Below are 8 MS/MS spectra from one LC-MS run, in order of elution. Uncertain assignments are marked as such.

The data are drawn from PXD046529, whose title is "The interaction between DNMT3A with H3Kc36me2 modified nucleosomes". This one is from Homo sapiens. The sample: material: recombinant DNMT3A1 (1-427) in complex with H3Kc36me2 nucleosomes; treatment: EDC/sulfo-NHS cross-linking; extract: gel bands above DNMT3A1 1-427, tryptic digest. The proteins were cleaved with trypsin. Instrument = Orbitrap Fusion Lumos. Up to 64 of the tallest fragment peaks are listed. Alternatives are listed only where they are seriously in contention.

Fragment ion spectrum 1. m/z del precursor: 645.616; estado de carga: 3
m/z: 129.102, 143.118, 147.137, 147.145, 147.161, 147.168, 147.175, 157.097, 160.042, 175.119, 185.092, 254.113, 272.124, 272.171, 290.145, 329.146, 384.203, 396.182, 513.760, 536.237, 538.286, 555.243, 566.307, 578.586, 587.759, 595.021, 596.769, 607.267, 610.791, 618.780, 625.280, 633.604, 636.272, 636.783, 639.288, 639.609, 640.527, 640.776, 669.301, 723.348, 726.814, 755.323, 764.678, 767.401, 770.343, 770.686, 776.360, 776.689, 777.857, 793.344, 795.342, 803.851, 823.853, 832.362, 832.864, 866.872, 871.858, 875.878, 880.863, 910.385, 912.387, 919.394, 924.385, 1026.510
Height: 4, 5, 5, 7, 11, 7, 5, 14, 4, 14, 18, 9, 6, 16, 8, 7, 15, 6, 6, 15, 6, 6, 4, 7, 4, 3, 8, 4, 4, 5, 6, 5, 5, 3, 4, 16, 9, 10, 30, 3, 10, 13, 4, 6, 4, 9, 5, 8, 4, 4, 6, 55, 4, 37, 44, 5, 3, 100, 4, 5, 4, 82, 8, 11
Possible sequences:
  PSSGPGDTSSSAAEREEDR (confident)
Elemental formula: C74H119N25O36; Theoretical neutral mass: 1933.8250 Da; Backbone bonds with an ion: 10 of 18; Taxon: Homo sapiens; Peptide ends: one end was not made by the enzyme; Order not fixed by the main ion series: S9-E17
Peaks accounted for: 175.119 (y1) | 290.145 (y2) | 618.780 (y11++) | 669.301 (y12++) | 726.814 (y13++) | 755.323 (y14++) | 803.851 (y15++) | 832.362 (y16++) | 555.243 (y16+++) | 875.878 (y17++) | 919.394 (y18++) | 185.092 (b2) | 272.124 (b3) | 329.146 (b4) | 880.863 (b18++) | 795.342 (y15-NH3++) | 823.853 (y16-NH3++) | 866.872 (y17-H2O++) | 910.385 (y18-H2O++) | 254.113 (b3-H2O) | 871.858 (b18-H2O++) | 157.097 (a2) | 639.609 (p-H2O+++) | 832.864 (y16++ isotope)

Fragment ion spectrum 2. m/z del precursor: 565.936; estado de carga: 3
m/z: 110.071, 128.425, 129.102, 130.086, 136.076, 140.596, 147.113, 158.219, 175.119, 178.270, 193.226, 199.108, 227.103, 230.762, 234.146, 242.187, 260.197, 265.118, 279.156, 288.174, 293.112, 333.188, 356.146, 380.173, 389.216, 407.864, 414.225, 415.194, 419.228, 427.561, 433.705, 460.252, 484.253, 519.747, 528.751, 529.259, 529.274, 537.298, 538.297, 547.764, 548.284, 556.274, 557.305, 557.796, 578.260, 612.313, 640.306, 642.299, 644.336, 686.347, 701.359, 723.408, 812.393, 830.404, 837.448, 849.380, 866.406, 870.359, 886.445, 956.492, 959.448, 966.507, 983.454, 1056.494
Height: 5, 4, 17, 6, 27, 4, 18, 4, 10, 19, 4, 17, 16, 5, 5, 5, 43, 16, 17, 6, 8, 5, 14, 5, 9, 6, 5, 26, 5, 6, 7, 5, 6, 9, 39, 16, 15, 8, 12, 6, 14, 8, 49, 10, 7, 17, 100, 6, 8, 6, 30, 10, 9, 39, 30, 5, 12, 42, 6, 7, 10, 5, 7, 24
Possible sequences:
  [Acetyl]-RSEPQPEEGSPAGGQK (leaning)
Peaks accounted for: 147.113 (y1) | 389.216 (y4) | 460.252 (y5) | 557.305 (y6) | 279.156 (y6++) | 644.336 (y7) | 701.359 (y8) | 830.404 (y9) | 959.448 (y10) | 1056.494 (y11) | 528.751 (y11++) | 415.194 (b3) | 640.306 (b5) | 866.406 (b7) | 433.705 (b7++) | 129.102 (y1-H2O) | 130.086 (y1-NH3) | 812.393 (y9-H2O) | 519.747 (y11-H2O++) | 849.380 (b7-NH3) | 612.313 (a5) | 199.108 (internal EP-CO) | 227.103 (internal EP) | 356.146 (internal PEE)

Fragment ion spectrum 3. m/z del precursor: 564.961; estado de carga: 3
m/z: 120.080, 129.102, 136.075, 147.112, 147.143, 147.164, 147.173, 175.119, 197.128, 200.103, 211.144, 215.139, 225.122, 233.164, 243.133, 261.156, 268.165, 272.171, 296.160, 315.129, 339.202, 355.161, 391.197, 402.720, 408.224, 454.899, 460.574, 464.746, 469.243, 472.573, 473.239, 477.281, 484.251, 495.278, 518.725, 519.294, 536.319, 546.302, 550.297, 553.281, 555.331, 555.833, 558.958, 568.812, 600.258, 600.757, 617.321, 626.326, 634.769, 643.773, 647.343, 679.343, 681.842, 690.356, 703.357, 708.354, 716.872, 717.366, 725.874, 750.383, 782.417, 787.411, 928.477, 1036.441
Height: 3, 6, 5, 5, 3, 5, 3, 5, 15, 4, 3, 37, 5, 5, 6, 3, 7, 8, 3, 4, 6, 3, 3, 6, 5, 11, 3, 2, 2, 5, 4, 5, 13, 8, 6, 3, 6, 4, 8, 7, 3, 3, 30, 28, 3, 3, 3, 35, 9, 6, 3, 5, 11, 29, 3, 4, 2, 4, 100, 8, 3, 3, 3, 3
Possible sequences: unknown

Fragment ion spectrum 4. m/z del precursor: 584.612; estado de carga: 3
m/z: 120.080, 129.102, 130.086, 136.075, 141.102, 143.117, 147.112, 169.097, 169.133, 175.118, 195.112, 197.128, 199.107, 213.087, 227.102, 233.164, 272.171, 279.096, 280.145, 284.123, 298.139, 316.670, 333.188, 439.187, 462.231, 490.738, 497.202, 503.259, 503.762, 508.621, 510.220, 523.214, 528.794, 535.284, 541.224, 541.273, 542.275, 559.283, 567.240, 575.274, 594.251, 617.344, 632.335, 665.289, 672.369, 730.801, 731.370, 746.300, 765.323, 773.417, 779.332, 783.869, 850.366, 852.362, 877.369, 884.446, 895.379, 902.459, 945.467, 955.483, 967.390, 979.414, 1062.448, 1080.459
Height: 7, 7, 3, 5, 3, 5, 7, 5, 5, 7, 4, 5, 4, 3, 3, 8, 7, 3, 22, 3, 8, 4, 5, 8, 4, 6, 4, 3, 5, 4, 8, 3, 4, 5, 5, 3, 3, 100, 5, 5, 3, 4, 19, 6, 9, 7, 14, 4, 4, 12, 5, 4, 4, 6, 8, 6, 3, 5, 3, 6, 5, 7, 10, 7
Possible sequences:
  GGAPAEGEGAAE[Dehydrated]TLPEASR (doubtful)
  GGAPAEGE[Dehydrated]GAAETLPEASR (doubtful)
  GGAPAE[Dehydrated]GEGAAETLPEASR (doubtful)
Peaks accounted for (best match): 175.118 (y1) | 333.188 (y3) | 462.231 (y4) | 559.283 (y5) | 280.145 (y5++) | 672.369 (y6) | 773.417 (y7) | 884.446 (y8) | 955.483 (y9) | 542.275 (y11++) | 783.869 (y16++) | 979.414 (b12) | 1080.459 (b13) | 541.273 (y5-H2O) | 779.332 (b10-H2O) | 850.366 (b11-H2O) | 1062.448 (b13-H2O) | 141.102 (internal AP-CO) | 169.097 (internal AP) | 199.107 (internal PE-CO) | 213.087 (internal E[Dehydrated]T) | 227.102 (internal PE) | 284.123 (internal AE[Dehydrated]T) | 298.139 (internal PAE) | 541.224 (internal PAEGEG)

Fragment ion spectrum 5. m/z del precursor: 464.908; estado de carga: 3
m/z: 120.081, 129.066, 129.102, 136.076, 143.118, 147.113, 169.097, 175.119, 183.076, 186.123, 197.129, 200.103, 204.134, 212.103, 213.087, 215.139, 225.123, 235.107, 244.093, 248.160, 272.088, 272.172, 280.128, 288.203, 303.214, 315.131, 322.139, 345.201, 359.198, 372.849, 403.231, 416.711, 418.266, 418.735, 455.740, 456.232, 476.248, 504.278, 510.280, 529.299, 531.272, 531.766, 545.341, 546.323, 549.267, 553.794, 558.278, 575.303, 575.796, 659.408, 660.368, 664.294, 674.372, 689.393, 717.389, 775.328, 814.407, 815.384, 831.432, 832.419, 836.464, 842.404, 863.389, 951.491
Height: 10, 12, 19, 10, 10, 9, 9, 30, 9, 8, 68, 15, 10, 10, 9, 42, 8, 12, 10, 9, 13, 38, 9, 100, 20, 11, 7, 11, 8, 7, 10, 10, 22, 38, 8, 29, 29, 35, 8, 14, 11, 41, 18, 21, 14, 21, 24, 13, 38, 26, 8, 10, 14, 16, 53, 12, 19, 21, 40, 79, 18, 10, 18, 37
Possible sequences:
  EIAQDFK[Carbamidomethyl]TDLR (leaning)
Peaks accounted for: 175.119 (y1) | 288.203 (y2) | 403.231 (y3) | 504.278 (y4) | 689.393 (y5) | 345.201 (y5++) | 836.464 (y6) | 418.735 (y6++) | 951.491 (y7) | 476.248 (y7++) | 575.796 (y9++) | 531.272 (y8-H2O++) | 531.766 (y8-NH3++) | 225.123 (b2-H2O) | 215.139 (a2) | 315.131 (internal AQD) | 549.267 (internal DFK[Carbamidomethyl]T) | 120.081 (imm F)

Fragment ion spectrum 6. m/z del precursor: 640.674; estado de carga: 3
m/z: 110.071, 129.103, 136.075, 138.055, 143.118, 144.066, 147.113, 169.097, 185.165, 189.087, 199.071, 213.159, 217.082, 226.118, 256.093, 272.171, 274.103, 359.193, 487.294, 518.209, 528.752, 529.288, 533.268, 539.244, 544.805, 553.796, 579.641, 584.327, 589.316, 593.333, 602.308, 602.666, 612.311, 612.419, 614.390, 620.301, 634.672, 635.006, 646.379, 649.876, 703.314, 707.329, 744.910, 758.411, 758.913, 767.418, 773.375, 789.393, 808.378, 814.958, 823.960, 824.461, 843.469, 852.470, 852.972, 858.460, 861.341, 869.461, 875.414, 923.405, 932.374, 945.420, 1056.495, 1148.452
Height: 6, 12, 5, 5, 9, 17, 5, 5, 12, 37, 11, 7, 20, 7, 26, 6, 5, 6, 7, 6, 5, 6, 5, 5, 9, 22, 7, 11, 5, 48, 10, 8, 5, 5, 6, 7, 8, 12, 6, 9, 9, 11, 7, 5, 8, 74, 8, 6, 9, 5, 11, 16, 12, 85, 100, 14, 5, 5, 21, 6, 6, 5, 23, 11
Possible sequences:
  DTGIKVT[Dehydrated]VEHPDKLEEK (tentative)
  DTGIKVTVE[Dehydrated]HPDKLEEK (doubtful)
Peaks accounted for (best match): 147.113 (y1) | 646.379 (y5) | 858.460 (y7) | 612.311 (y10++) | 767.418 (y13++) | 823.960 (y14++) | 852.470 (y15++) | 217.082 (b2) | 274.103 (b3) | 758.411 (b14++) | 129.103 (y1-H2O) | 758.913 (y13-NH3++) | 814.958 (y14-H2O++) | 843.469 (y15-H2O++) | 199.071 (b2-H2O) | 256.093 (b3-H2O) | 189.087 (a2) | 634.672 (p-H2O+++) | 635.006 (p-NH3+++) | 110.071 (imm H) | 824.461 (y14++ isotope) | 852.972 (y15++ isotope)

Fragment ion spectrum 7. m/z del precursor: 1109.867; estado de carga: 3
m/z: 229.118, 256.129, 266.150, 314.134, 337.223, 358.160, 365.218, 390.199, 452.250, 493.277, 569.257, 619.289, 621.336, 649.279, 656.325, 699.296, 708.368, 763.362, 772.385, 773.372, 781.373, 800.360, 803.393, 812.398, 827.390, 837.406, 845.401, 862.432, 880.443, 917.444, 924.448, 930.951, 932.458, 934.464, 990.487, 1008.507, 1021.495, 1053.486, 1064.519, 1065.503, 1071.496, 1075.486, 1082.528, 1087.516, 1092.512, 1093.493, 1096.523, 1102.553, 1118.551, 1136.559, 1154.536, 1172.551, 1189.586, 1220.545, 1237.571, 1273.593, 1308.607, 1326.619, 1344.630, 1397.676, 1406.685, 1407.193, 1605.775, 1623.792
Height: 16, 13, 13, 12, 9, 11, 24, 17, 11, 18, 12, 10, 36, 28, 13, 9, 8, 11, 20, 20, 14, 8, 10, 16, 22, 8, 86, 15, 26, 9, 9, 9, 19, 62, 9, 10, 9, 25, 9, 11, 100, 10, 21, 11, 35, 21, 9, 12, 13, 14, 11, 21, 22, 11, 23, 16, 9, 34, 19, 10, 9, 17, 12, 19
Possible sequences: no confident match

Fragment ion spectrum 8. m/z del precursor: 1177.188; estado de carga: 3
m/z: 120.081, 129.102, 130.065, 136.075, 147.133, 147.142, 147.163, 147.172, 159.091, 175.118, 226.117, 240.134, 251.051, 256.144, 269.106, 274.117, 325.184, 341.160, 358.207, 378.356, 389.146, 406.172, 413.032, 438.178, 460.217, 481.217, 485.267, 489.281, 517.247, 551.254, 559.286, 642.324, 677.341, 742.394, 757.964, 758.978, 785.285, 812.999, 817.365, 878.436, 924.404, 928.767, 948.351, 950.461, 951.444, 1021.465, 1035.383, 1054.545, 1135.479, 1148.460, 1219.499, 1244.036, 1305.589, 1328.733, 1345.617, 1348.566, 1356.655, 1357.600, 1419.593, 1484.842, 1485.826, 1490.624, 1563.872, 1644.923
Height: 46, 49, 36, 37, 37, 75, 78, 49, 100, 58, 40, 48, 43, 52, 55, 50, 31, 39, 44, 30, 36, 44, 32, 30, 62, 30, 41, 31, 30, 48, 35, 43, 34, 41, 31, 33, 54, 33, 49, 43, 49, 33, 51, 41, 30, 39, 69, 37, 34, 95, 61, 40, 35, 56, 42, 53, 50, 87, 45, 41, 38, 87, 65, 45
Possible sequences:
  HMNADTDYSIAEAAFNKGETAM[Oxidation]TINGPWAWSN (fairly confident)
Elemental formula: C153H221N41O52S2; Theoretical neutral mass: 3528.5351 Da; Backbone bonds with an ion: 11 of 31; Taxon: Escherichia coli; Peptide ends: one end was not made by the enzyme; Order not fixed by the main ion series: H1-M2, N3-D7, F15-N25, G26-A29, W30-N32
Peaks accounted for: 406.172 (y3) | 817.365 (y7) | 269.106 (b2) | 785.285 (b7) | 948.351 (b8) | 1035.383 (b9) | 1148.460 (b10) | 1219.499 (b11) | 1348.566 (b12) | 1419.593 (b13) | 1490.624 (b14) | 389.146 (y3-NH3) | 1345.617 (y12-H2O) | 341.160 (internal GPW) | 120.081 (imm F) | 136.075 (imm Y) | 159.091 (imm W)